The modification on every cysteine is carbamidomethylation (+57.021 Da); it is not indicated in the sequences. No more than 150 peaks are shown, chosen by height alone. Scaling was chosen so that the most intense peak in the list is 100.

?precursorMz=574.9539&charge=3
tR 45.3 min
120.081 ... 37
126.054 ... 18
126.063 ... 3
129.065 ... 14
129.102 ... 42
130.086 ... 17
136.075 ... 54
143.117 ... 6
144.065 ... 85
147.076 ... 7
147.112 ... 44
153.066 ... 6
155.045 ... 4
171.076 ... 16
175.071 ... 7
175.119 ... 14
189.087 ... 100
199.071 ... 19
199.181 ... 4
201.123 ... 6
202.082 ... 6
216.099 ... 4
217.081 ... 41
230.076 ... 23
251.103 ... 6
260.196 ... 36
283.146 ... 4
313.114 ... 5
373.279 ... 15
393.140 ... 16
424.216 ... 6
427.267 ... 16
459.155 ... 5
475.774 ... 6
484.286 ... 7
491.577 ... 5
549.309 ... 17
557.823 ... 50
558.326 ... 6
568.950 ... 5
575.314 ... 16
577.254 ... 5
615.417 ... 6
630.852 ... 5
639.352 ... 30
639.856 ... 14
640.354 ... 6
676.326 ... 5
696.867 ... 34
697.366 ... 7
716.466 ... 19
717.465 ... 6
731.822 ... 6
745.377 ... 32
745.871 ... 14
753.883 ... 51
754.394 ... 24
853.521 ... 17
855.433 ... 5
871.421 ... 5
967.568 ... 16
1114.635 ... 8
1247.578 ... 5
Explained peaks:
* 147.11 = y1
* 260.20 = y2
* 373.28 = y3
* 615.42 = y4
* 716.47 = y5
* 853.52 = y6
* 427.27 = y6^2
* 967.57 = y7
* 484.29 = y7^2
* 1114.64 = y8
* 557.82 = y8^2
* 639.35 = y9^2
* 696.87 = y10^2
* 753.88 = y11^2
* 217.08 = b2
* 129.10 = y1-H2O
* 130.09 = y1-NH3
* 475.77 = y7-NH3^2
* 549.31 = y8-NH3^2
* 745.38 = y11-NH3^2
* 199.07 = b2-H2O
* 313.11 = b3-H2O
* 189.09 = a2
* 568.95 = p-H2O^3
* 202.08 = ND-CO internal
* 216.10 = TN internal
* 230.08 = ND internal
* 393.14 = NDY internal
* 120.08 = immonium F
* 136.08 = immonium Y
* 558.33 = y8^2 iso1
* 639.86 = y9^2 iso1
* 640.35 = y9^2 iso2
* 697.37 = y10^2 iso1
* 717.47 = y5 iso1
Call: DTNDYFNHTK(gg)ILK
Reliability: 0.99
Mods: a diglycine remnant of ubiquitin on K10
Elemental formula: C76H115N21O25
Theoretical neutral mass: 1721.8373 Da
Share of listed intensity explained: 73%
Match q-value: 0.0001
Protein: tRNA (32-2'-O)-methyltransferase regulator THADA (Thada, A8C756)
Observed mass: 1721.840 Da
Stretches of unproven order: D1-T2

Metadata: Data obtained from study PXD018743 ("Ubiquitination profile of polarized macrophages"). organism=Mus musculus. Sample details: material: macrophages; treatment: vehicle (PBS); extract: K-ε-GG ubiquitin remnant peptide enrichment. Protease used: trypsin. MS instrument: Q Exactive | fragmentation: HCD.